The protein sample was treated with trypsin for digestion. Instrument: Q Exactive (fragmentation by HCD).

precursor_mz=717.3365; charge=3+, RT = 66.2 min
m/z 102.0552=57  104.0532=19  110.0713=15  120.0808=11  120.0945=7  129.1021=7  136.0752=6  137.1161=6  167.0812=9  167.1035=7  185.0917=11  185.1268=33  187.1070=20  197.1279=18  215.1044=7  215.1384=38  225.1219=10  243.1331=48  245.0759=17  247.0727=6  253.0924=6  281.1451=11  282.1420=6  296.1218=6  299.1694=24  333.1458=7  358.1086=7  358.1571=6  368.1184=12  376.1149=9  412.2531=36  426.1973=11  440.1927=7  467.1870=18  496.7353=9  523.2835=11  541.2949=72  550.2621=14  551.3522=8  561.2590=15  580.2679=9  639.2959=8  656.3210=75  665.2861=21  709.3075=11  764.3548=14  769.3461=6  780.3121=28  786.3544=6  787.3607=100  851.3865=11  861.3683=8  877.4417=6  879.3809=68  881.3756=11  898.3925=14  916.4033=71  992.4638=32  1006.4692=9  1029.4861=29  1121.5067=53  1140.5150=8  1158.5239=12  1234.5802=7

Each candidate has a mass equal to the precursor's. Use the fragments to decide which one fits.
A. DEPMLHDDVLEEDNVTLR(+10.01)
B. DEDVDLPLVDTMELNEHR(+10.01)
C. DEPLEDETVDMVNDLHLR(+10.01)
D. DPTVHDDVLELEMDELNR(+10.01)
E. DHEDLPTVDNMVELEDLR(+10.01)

D

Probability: 99%
Fragment matches: 787.3607 y6, 656.3210 y5, 541.2949 y4, 916.4033 y7, 879.3809 b8, 102.0552 imm. E, 1121.5067 b10, 243.1331 internal-LE, 215.1384 internal-LE-CO, 412.2531 y3, 185.1268 y1, 992.4638 b9, 1029.4861 y8, 780.3121 b7, 299.1694 y2, 665.2861 b6, 104.0532 imm. M, 467.1870 internal-VHDD, 245.0759 internal-DE, 561.2590 b10++, 110.0713 imm. H, 898.3925 y7-H2O, 550.2621 b5, 1158.5239 y9, 368.1184 internal-HDD, 185.0917 a2, 523.2835 y4-H2O, 851.3865 a8, 225.1219 internal-LE-H2O, 496.7353 b9++, 376.1149 internal-EMD, 861.3683 b8-H2O, 639.2959 y5-NH3, 1140.5150 y9-H2O, 440.1927 b8++, 333.1458 b6++, 1234.5802 b11, 247.0727 internal-MD, 358.1571 internal-DEL, 296.1218 b3-H2O, 282.1420 y2-NH3, 769.3461 y6-H2O, 253.0924 internal-HD